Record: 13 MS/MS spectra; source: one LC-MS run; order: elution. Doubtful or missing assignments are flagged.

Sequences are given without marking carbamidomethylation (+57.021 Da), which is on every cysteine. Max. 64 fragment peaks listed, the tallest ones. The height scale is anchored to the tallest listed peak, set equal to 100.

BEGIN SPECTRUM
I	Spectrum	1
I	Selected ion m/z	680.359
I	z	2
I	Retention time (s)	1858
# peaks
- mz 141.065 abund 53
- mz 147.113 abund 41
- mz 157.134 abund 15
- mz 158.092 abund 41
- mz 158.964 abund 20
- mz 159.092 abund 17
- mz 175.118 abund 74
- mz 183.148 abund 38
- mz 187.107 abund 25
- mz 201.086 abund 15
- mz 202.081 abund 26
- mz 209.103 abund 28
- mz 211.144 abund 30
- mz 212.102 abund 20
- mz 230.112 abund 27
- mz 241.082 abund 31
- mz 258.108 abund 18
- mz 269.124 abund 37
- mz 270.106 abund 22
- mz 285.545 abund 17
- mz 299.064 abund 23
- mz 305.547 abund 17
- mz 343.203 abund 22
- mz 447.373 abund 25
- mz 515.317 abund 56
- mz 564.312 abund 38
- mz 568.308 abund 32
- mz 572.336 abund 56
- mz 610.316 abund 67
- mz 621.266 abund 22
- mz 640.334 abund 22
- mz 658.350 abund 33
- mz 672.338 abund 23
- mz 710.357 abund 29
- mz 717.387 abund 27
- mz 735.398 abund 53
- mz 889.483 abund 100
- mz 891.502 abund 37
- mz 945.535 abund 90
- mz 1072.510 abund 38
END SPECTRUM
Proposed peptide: [Acetyl]-ASNRPAAFNTLR
Certainty: leaning
Peaks accounted for:
mz,ion
175.118,y(1)
889.483,y(8)
201.086,b(2)
710.357,b(7)
1072.510,b(10)
158.092,y(1)-17

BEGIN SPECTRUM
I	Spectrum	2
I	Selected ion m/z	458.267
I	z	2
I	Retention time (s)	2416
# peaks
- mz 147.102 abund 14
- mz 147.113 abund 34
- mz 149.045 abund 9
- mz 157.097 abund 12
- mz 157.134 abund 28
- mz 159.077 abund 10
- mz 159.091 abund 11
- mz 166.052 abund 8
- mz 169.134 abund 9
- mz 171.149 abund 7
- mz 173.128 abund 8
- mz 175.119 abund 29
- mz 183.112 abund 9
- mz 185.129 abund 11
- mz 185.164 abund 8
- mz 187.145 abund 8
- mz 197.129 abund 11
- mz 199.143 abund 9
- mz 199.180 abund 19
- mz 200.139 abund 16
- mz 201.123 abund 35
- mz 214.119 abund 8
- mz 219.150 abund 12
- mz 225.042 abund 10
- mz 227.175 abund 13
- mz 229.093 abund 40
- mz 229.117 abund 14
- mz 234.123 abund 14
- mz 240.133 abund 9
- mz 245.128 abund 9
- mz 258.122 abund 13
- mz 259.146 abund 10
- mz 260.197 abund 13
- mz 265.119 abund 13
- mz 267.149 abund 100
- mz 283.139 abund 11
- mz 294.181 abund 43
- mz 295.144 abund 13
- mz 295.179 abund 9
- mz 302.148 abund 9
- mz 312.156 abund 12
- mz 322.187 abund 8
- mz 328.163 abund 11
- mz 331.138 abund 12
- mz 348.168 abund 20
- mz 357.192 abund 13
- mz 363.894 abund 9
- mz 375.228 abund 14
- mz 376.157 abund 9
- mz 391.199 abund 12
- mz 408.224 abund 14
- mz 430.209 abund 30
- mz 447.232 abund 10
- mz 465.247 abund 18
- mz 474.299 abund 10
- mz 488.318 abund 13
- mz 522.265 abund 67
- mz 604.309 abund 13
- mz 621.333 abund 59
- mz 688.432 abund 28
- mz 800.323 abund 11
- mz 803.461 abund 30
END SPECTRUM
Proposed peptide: none found

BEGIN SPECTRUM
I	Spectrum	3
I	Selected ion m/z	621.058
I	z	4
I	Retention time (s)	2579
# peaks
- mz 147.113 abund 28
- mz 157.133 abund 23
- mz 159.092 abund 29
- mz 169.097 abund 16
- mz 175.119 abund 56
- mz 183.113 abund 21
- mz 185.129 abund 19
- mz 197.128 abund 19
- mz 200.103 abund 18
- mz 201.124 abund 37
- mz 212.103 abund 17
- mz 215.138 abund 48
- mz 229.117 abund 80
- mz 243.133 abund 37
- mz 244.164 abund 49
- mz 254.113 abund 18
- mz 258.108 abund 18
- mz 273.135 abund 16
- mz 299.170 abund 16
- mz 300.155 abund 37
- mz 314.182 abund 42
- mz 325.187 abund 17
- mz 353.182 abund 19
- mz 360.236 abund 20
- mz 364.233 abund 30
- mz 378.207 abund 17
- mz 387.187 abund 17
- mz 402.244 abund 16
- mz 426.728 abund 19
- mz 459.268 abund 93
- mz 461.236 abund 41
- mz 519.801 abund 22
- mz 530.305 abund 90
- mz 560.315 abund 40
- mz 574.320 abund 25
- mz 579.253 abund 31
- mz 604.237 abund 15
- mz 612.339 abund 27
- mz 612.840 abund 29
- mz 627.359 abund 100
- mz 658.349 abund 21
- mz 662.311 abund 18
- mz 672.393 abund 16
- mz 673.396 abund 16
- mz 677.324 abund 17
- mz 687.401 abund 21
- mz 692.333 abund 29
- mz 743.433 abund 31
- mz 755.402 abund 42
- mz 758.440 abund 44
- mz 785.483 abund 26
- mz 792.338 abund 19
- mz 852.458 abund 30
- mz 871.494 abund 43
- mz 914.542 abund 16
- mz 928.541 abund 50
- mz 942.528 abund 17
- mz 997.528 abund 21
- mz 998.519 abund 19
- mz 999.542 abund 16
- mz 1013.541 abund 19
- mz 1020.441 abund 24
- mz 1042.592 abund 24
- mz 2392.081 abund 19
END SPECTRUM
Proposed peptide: LLHYNDVYHLDPSSAEPAGGVAR
Certainty: fairly confident
Elemental formula: C110H165N31O35
From protein: Mannosylglucosyl-3-phosphoglycerate phosphatase (MMYC01_201706, A0A175WH68)
Species: Madurella mycetomatis
Peaks accounted for:
mz,ion
175.119,y(1)
402.244,y(4)
459.268,y(5)
530.305,y(6)
627.359,y(7)
314.182,y(7)^2
364.233,b(3)
692.333,b(11)^2

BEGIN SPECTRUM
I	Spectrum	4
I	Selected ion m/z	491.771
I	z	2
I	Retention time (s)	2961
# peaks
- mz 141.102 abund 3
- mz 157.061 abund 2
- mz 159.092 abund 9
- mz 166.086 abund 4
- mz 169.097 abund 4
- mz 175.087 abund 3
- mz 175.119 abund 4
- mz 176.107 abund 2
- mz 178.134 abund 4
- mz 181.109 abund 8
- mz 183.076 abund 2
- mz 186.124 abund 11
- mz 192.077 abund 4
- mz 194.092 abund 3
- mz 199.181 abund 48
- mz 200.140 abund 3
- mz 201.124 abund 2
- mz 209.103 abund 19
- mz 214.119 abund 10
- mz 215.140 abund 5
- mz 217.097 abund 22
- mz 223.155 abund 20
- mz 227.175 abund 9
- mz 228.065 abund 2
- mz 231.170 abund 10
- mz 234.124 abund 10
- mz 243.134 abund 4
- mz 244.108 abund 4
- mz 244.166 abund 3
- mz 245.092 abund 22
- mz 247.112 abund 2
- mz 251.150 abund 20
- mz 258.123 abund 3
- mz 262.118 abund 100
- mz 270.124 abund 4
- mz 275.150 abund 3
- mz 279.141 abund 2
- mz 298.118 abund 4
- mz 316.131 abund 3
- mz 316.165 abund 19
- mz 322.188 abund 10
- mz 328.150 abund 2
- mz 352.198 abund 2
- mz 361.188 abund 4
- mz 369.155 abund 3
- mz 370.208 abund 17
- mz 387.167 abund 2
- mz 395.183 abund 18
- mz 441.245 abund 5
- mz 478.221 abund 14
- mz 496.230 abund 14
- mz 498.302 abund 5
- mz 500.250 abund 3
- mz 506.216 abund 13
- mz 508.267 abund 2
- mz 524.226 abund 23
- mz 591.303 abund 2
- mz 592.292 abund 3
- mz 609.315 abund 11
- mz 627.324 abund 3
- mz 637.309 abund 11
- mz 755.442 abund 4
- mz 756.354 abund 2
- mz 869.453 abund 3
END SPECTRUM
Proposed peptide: unidentified

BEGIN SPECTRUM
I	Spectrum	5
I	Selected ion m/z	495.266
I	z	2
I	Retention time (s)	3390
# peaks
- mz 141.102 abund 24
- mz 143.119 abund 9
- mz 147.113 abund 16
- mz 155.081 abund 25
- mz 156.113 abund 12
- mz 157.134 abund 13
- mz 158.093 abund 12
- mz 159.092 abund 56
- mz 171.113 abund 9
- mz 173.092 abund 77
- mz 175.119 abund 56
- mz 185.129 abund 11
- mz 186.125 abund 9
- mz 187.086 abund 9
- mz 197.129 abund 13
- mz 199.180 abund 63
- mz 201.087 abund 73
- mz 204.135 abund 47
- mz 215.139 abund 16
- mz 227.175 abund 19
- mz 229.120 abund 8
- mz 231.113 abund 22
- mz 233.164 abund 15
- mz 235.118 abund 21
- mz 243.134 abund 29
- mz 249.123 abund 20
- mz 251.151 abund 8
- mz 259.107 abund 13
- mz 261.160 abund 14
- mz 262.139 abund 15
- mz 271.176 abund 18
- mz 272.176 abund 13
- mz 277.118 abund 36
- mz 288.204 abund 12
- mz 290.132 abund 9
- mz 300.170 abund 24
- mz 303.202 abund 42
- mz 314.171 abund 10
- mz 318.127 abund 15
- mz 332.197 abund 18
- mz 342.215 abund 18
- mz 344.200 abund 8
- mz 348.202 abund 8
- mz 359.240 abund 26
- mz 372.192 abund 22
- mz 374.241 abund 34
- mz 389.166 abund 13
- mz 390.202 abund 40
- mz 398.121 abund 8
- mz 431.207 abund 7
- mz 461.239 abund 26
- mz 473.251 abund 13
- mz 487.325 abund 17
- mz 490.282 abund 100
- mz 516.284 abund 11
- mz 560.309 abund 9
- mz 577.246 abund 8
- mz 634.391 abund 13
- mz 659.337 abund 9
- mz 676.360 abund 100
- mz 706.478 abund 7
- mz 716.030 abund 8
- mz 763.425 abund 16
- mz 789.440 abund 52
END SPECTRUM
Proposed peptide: no peptide assigned

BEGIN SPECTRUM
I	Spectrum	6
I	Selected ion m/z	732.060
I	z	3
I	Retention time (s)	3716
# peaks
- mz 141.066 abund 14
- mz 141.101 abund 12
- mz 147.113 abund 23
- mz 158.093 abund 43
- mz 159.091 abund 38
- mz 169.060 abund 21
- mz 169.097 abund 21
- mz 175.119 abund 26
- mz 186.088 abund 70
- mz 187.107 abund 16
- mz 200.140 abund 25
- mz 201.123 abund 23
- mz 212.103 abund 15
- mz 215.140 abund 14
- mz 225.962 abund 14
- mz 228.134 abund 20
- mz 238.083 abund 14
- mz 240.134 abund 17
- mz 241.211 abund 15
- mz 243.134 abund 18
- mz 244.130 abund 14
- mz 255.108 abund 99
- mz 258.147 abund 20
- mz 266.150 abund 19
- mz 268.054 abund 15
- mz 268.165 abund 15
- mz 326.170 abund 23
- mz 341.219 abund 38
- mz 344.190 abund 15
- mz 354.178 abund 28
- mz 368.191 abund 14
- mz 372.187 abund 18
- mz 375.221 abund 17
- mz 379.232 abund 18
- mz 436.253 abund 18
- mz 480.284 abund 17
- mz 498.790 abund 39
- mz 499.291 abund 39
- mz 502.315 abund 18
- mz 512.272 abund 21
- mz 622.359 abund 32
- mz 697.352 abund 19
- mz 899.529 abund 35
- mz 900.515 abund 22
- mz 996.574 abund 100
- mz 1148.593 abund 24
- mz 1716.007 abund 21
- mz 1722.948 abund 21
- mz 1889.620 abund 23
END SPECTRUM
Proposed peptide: NASVIETIQGANPPALTAAVEK
Certainty: fairly confident
Elemental formula: C95H160N26O33
From protein: Thioredoxin-like protein (MMYC01_206195, A0A175VYT6)
Species: Madurella mycetomatis
Peaks accounted for:
mz,ion
147.113,y(1)
375.221,y(3)
899.529,y(9)
996.574,y(10)
498.790,y(10)^2
186.088,b(2)
372.187,b(4)
258.147,y(2)-18
499.291,y(5)-18
169.060,b(2)-17
255.108,b(3)-18
354.178,b(4)-18
697.352,b(7)-18
158.093,a(2)
141.101,int(PA-28)
169.097,int(PA)
187.107,int(SV)
212.103,int(NP)
215.140,int(TI)
243.134,int(IE)
244.130,int(TAA)
266.150,int(PPA)
379.232,int(PPAL)
480.284,int(PPALT)

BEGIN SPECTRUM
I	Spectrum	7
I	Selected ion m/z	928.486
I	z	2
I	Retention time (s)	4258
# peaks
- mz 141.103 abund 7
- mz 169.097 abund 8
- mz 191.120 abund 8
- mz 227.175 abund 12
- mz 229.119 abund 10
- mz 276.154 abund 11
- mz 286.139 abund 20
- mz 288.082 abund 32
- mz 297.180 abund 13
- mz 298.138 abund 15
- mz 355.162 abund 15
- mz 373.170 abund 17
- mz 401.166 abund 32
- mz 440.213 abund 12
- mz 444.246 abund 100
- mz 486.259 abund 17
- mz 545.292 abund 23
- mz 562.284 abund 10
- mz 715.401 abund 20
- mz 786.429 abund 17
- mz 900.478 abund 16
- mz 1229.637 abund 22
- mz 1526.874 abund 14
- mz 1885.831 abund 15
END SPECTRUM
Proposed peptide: not identified

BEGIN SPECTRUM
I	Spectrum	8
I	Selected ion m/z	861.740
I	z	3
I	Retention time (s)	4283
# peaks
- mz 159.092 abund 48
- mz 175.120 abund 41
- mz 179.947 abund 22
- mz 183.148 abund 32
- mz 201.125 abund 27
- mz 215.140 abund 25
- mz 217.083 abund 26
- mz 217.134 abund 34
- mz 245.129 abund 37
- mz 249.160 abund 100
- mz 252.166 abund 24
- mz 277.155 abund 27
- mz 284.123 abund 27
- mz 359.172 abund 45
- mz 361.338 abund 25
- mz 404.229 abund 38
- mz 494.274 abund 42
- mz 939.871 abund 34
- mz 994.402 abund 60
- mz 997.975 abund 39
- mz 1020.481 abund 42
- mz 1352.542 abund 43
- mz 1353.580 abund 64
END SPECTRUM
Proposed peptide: unknown

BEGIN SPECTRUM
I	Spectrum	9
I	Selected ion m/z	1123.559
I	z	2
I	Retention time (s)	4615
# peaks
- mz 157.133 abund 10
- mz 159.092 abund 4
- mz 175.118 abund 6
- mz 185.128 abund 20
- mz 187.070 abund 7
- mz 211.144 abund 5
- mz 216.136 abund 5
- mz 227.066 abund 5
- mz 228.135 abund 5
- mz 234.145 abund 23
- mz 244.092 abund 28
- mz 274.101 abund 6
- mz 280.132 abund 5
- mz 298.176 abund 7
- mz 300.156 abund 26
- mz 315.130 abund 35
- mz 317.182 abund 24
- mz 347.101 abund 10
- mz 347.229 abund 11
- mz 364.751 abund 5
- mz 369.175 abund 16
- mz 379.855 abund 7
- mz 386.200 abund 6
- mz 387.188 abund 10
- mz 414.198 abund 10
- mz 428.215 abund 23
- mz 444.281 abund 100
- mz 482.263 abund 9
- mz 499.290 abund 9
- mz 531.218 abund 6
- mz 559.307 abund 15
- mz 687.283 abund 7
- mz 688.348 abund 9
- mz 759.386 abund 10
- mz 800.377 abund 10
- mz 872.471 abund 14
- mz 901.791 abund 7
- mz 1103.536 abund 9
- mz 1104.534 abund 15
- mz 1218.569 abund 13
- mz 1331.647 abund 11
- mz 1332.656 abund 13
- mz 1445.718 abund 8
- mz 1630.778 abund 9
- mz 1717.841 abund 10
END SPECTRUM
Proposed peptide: no peptide assigned

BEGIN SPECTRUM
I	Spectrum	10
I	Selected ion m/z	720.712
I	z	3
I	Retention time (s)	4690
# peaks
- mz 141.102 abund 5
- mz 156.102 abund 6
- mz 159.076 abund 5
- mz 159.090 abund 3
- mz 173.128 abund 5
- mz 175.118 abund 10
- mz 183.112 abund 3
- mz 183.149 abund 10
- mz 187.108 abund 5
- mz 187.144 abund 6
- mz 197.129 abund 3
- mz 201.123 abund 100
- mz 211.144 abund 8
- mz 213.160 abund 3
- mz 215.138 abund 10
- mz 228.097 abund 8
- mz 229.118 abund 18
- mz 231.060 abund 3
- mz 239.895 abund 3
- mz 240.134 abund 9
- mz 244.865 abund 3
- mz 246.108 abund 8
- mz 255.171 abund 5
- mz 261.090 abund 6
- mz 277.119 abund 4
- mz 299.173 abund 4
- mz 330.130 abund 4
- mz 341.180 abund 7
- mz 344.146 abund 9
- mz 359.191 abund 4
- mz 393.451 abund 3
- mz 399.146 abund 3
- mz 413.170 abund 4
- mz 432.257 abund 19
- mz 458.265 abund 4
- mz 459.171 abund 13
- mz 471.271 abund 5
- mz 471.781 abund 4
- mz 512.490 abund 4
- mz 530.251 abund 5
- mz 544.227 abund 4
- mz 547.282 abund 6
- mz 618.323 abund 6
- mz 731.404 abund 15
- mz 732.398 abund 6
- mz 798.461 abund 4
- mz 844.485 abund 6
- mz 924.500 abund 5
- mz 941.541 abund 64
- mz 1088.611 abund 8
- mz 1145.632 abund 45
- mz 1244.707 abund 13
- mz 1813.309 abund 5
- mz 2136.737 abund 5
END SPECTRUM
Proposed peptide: unassigned

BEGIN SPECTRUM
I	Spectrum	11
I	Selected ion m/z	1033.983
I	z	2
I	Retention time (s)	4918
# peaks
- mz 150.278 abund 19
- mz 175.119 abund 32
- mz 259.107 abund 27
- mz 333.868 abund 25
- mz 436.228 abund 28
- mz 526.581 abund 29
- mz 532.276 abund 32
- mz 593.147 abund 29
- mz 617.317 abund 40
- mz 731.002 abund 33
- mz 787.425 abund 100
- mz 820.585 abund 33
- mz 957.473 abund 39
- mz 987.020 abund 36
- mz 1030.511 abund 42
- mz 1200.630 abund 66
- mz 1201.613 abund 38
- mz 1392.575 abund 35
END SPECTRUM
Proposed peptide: EFDAGFAEGLQDGLGQWAR
Certainty: fairly confident
Elemental formula: C92H131N25O30
From protein: CENP-V/GFA domain-containing protein (MMYC01_203445, A0A175W8T3)
Species: Madurella mycetomatis
Peaks accounted for:
mz,ion
175.119,y(1)
617.317,y(5)
787.425,y(7)
1030.511,y(9)
1200.630,y(11)
259.107,b(2)-18

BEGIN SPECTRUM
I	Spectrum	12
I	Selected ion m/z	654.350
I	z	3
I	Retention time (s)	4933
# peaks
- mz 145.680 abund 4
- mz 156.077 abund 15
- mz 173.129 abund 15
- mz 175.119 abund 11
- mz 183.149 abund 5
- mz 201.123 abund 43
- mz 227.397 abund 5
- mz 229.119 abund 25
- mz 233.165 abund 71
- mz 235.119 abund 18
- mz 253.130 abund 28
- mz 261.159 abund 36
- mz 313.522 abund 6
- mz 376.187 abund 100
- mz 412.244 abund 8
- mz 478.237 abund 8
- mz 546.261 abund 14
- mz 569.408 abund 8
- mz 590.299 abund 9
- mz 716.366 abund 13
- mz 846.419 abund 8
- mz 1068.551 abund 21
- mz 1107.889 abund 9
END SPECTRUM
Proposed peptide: no reliable match

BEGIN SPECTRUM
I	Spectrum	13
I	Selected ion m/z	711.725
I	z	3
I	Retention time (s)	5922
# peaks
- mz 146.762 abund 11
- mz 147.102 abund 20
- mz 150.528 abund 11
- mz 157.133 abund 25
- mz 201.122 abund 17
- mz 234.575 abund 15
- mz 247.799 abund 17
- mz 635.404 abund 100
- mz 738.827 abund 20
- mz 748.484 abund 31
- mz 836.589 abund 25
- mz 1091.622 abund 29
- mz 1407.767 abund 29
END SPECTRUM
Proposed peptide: ALSENIVSDLDDLLPHILR
Certainty: tentative
Peaks accounted for:
mz,ion
635.404,y(5)
748.484,y(6)
1091.622,y(9)
157.133,a(2)
201.122,int(LS)

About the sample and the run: The specimen is from Madurella mycetomatis. The sample: strain: MM55; material: mycelia; treatment: iron limitation; time: 7 days; medium: iron-deplete yeast nitrogen base with glucose and glutamine, pH 6.5; extract: SDS lysate, FASP tryptic digest. Digestion: trypsin. MS instrument: Q Exactive | fragmentation: HCD.